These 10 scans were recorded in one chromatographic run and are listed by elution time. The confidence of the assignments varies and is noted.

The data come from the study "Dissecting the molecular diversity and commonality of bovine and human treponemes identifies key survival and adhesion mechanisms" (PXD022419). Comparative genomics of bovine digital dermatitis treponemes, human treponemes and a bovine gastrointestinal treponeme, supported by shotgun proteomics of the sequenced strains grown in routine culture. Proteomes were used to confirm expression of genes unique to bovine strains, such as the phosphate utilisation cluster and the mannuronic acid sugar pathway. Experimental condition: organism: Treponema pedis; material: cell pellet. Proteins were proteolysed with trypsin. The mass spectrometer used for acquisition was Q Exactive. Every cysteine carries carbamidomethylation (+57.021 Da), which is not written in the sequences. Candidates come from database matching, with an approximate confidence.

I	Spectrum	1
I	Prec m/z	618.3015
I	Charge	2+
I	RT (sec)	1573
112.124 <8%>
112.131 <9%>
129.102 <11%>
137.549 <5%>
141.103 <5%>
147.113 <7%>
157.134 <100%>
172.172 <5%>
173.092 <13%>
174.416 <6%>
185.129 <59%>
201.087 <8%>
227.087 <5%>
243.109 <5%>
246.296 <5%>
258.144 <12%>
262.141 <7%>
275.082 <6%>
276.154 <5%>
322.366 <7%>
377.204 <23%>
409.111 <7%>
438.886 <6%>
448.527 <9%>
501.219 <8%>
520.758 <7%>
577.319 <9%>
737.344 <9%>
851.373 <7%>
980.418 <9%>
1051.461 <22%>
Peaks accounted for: y1 +K (147.11), y2 +E (276.15), y3 +T (377.20), y5 +SL (577.32), y6 +C (737.34), y8 +EN (980.42), y9 +A (1051.46), b2 +AL (185.13), y1-H2O (129.10), y2-H2O (258.14), a2 (157.13), int(AE-CO) (173.09), int(AE) (201.09), int(NC) (275.08)
Proposed sequence: ALAENCSLTEK
Probability: 99%
Chemical formula: C50H86N14O20S; Monoisotopic mass: 1234.5864 Da

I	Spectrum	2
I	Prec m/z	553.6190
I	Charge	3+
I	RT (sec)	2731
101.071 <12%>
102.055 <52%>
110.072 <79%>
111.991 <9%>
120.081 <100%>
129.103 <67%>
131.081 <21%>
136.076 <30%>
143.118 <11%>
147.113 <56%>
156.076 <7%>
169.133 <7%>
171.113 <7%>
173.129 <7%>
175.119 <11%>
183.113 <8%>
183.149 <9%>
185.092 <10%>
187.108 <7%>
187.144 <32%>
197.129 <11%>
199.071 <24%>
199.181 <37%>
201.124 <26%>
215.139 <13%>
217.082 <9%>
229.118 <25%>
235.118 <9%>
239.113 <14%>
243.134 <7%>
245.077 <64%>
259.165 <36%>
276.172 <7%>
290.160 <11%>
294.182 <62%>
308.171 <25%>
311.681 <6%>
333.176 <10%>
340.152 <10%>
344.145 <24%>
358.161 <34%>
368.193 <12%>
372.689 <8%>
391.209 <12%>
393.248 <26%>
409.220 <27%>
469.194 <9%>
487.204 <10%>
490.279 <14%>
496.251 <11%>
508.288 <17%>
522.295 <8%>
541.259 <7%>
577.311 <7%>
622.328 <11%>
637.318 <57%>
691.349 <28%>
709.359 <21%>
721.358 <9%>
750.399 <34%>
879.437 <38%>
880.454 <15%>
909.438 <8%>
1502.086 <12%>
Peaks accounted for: y1 +K (147.11), y2 +F (294.18), y3 +V (393.25), y3++ (197.13), y4 +E (522.30), y5 +D (637.32), y6 +L (750.40), y7 +E (879.44), b2 +GL (171.11), b3 +H (308.17), b4 +T (409.22), b5 +V (508.29), b6 +N (622.33), b7 +S (709.36), b9 +AE (909.44), y1-H2O (129.10), y2-H2O (276.17), b3-H2O (290.16), b4-H2O (391.21), b5-H2O (490.28), b7-H2O (691.35), a2 (143.12), int(TV-CO) (173.13), int(TV-H2O) (183.11), int(TV) (201.12), int(EL-CO) (215.14), int(DE-CO) (217.08), int(LD) (229.12), int(HT) (239.11), int(EL) (243.13), int(DE) (245.08), int(ELD-H2O) (340.15), int(DEV) (344.15), int(ELD) (358.16), int(ELDE) (487.20), imm E (102.06), imm H (110.07), imm F (120.08)
Proposed sequence: GLHTVNSAELDEVFK
Probability: 99%
Chemical formula: C73H115N19O25; Monoisotopic mass: 1657.8312 Da; Protein: Outer membrane protein assembly factor BamA (TPE_0344, S5ZS06)

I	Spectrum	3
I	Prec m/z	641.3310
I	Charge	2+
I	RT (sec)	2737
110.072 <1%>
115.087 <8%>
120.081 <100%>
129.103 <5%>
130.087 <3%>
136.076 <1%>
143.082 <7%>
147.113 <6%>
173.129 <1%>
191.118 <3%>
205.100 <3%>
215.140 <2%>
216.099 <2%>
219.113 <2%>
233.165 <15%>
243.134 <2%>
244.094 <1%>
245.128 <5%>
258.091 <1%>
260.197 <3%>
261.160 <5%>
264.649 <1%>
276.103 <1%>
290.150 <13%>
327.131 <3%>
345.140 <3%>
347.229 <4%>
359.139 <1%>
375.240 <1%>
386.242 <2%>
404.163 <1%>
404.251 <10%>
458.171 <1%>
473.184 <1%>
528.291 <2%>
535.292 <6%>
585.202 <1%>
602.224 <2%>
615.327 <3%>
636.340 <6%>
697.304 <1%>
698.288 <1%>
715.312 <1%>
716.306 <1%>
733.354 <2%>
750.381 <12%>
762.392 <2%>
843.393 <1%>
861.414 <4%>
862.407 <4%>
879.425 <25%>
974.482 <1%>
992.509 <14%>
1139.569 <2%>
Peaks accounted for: y1 +K (147.11), y2 +I (260.20), y3 +S (347.23), y4 +G (404.25), y5 +M (535.29), y6 +T (636.34), y7 +N (750.38), y8 +E (879.43), y9 +L (992.51), y10 +F (1139.57), b2 +AA (143.08), b3 +F (290.15), y1-H2O (129.10), y1-NH3 (130.09), y4-H2O (386.24), y7-NH3 (733.35), y8-H2O (861.41), y8-NH3 (862.41), a2 (115.09), int(AF-CO) (191.12), int(LE-CO) (215.14), int(NT) (216.10), int(AF) (219.11), int(FL-CO) (233.17), int(LE) (243.13), int(EN) (244.09), int(MGS-H2O) (258.09), int(FL) (261.16), int(MGS) (276.10), int(ENT-H2O) (327.13), int(ENT) (345.14), int(NTMG) (404.16), imm F (120.08)
Proposed sequence: AAFLENTMGSIK
Probability: 99%
Chemical formula: C56H92N14O18S; Monoisotopic mass: 1280.6435 Da; Protein: Hemin-binding protein B (hbpB, S5ZS42)

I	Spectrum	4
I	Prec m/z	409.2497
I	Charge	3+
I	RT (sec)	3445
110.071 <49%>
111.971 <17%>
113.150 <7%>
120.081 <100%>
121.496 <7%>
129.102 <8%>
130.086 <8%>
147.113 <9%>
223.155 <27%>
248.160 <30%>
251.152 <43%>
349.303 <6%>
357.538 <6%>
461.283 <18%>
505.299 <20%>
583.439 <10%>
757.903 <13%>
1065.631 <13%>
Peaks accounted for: y1 +K (147.11), y2 +T (248.16), y5 +SGL (505.30), b2 +HL (251.15), b4 +PL (461.28), y1-H2O (129.10), y1-NH3 (130.09), a2 (223.16), imm H (110.07), imm F (120.08)
Proposed sequence: HLPLFLSGLTK
Probability: 99%
Chemical formula: C59H96N14O14; Monoisotopic mass: 1224.7230 Da; Protein: (Fe-S)-binding protein (TPE_1245, S5ZU81)

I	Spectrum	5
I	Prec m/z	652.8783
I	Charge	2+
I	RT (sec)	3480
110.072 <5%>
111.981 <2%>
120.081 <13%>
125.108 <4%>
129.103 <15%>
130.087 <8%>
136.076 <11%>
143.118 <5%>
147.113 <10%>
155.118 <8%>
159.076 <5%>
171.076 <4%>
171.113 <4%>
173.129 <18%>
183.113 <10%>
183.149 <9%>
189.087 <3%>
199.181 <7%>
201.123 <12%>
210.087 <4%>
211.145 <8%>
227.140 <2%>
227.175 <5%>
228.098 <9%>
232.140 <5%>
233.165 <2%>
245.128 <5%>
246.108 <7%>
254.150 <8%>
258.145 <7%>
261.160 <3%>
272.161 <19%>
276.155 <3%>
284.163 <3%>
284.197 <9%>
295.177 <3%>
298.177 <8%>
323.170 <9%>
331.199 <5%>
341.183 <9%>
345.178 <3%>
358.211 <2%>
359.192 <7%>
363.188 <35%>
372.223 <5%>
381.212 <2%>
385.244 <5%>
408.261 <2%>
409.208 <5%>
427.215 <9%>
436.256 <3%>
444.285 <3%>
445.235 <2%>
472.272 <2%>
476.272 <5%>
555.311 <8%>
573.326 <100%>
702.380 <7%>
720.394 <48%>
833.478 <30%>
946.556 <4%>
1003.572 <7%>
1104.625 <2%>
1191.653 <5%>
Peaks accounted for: y1 +K (147.11), y2 +E (276.16), y3 +S (363.19), y4 +L (476.27), y10 (1104.63), b2 +TV (201.12), y1-H2O (129.10), y1-NH3 (130.09), y2-H2O (258.15), y3-H2O (345.18), b2-H2O (183.11), a2 (173.13), int(TGL-H2O) (254.15), int(TGL) (272.16), int(LPF) (358.21), int(TGLS) (359.19), imm F (120.08)
Proposed sequence: TVLLPFTGLSEK
Probability: 75%
Other possibilities: KETIVYVEPVK 15%
Different peptides fit this precursor.

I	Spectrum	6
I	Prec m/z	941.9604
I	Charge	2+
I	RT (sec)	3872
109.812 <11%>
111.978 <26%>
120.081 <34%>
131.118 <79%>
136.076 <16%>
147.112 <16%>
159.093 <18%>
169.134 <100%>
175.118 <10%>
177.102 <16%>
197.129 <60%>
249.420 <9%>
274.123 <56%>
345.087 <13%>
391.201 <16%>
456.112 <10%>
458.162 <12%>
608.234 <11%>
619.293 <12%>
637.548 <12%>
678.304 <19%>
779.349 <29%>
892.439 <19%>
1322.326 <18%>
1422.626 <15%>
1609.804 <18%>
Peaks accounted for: y1 +K (147.11), y5 (678.30), y6 +T (779.35), y7 +I (892.44), y14 (1609.80), b2 +LC (274.12), int(PVMSGF) (619.29), imm F (120.08), imm W (159.09)
Proposed sequence: LCPVMSGFVITEESWK
Probability: 90%
Chemical formula: C85H131N19O25S2; Monoisotopic mass: 1881.9005 Da; Protein: Dicarboxylate transporter periplasmic dicarboxylate-binding protein (TPE_0280, S6A2L2)

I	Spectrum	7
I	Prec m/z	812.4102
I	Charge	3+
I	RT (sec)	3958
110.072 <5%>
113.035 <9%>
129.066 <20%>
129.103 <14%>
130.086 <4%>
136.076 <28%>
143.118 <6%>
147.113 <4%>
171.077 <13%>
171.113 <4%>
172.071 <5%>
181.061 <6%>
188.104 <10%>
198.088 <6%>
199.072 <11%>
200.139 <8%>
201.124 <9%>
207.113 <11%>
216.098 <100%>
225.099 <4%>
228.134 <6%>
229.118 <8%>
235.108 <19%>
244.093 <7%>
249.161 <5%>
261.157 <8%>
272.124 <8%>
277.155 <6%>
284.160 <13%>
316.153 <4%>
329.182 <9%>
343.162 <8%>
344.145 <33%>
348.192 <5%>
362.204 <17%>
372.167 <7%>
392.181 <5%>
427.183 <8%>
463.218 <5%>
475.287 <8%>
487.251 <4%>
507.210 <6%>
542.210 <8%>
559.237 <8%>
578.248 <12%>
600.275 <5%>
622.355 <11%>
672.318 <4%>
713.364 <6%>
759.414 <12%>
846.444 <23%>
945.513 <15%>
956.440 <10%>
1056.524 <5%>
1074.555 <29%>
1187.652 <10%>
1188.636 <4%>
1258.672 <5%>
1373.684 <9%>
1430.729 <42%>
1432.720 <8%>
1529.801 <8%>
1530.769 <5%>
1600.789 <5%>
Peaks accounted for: y1 +K (147.11), y2 +N (261.16), y3 +T (362.20), y4 +I (475.29), y5 +F (622.36), y6 +H (759.41), y7 +S (846.44), y8 +V (945.51), y9 +E (1074.56), y10 +I (1187.65), y11 +A (1258.67), y13 +GD (1430.73), y14 +V (1529.80), b2 +TN (216.10), b3 +I (329.18), b5 +DD (559.24), b6 +I (672.32), y1-H2O (129.10), y1-NH3 (130.09), b2-H2O (198.09), b2-NH3 (199.07), b4-NH3 (427.18), b5-NH3 (542.21), a2 (188.10), int(AV-CO) (143.12), int(AV) (171.11), int(NI-CO) (200.14), int(ID-CO) (201.12), int(YA-CO) (207.11), int(SH) (225.10), int(NI) (228.13), int(ID) (229.12), int(YA) (235.11), int(GDA) (244.09), int(IY-CO) (249.16), int(VGD) (272.12), int(IY) (277.16), int(EVS) (316.15), int(NID) (343.16), int(IDD) (344.15), int(IYA) (348.19), int(SHF) (372.17), int(DIY) (392.18), int(DIYA) (463.22), int(DDIY) (507.21), imm H (110.07), imm Y (136.08)
Proposed sequence: TNIDDIYAVGDAIEVSHFITNK
Probability: 99%
Chemical formula: C108H167N27O37; Monoisotopic mass: 2434.2016 Da; Protein: Coenzyme A disulfide reductase (TPE_2679, S6A585)

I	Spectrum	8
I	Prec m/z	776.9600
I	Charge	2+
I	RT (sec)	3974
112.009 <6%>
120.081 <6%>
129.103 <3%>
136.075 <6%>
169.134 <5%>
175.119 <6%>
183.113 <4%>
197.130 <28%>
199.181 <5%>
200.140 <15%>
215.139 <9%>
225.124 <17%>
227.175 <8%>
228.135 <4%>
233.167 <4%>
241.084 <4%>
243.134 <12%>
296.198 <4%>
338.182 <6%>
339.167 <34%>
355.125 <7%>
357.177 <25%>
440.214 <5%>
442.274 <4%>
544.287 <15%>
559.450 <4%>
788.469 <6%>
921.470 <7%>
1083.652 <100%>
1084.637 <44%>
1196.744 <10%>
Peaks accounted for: y1 +R (175.12), y7 (788.47), y10 +PVV (1083.65), y11 +I (1196.74), b2 +EL (243.13), b3 +N (357.18), b2-H2O (225.12), b3-H2O (339.17), a2 (215.14), int(PV-CO) (169.13), int(PV) (197.13), int(LN-CO) (200.14), int(LN) (228.14), int(PVV) (296.20)
Proposed sequence: ELNIPVVALSQLTR
Probability: 90%
Chemical formula: C69H121N19O21; Monoisotopic mass: 1551.8984 Da; Protein: Replicative DNA helicase (dnaB, S6A5B0)

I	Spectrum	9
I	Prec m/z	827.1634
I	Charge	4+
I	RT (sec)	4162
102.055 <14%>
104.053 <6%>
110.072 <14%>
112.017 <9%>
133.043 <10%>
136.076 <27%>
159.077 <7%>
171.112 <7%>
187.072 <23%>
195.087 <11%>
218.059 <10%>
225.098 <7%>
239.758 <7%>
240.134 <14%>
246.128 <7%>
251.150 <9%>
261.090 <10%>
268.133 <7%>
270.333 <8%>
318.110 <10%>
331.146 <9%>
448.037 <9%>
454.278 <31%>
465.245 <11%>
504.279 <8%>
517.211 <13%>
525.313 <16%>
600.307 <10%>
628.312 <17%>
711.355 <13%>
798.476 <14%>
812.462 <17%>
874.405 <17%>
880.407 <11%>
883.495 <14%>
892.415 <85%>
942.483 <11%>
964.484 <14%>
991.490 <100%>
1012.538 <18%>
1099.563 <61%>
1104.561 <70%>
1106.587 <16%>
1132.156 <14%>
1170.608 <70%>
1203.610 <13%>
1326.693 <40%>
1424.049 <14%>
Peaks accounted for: y4 (454.28), y5 +A (525.31), y8 +SSL (812.46), y9 +A (883.50), y10 +E (1012.54), y11 +S (1099.56), y12 +A (1170.61), y14 +GV (1326.69), b4 (465.25), b5 +Y (628.31), b7 +TY (892.42), b8 +V (991.49), b9 +L (1104.56), b6-H2O (711.36), b7-H2O (874.41), int(AS) (159.08), int(VA) (171.11), int(GE) (187.07), int(GH) (195.09), int(GC) (218.06), int(HL) (251.15), int(ME) (261.09), int(MEG) (318.11), imm E (102.06), imm M (104.05), imm H (110.07), imm C(cam) (133.04), imm Y (136.08)
Proposed sequence: IVDHYTYVLVGEGCLMEGVASEASSLAGHLK
Probability: 90%
Chemical formula: C145H229N37O47S2; Monoisotopic mass: 3304.6108 Da; Protein: Transketolase (tkt, S6A4J8)

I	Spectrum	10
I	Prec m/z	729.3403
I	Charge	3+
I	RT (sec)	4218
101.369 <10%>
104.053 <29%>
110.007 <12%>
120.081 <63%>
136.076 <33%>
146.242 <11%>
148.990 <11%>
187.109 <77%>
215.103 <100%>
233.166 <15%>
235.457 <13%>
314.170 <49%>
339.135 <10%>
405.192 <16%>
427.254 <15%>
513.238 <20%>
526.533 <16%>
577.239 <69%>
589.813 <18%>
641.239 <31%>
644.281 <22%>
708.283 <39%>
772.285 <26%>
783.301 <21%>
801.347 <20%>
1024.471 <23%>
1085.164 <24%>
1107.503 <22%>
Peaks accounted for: y5 (641.24), y6 +M (772.29), b2 +DV (215.10), b3 +V (314.17), b4 +L (427.25), y3-CH4SO (405.19), y5-CH4SO (577.24), y6-CH4SO (708.28), a2 (187.11), imm M (104.05)
Proposed sequence: DVVLNSGSEMVVAIMGDM(ox)M(ox)R
Probability: 85%
Chemical formula: C88H152N24O32S4; Monoisotopic mass: 2184.9887 Da; Protein: Formate--tetrahydrofolate ligase (fhs, S6A2T9)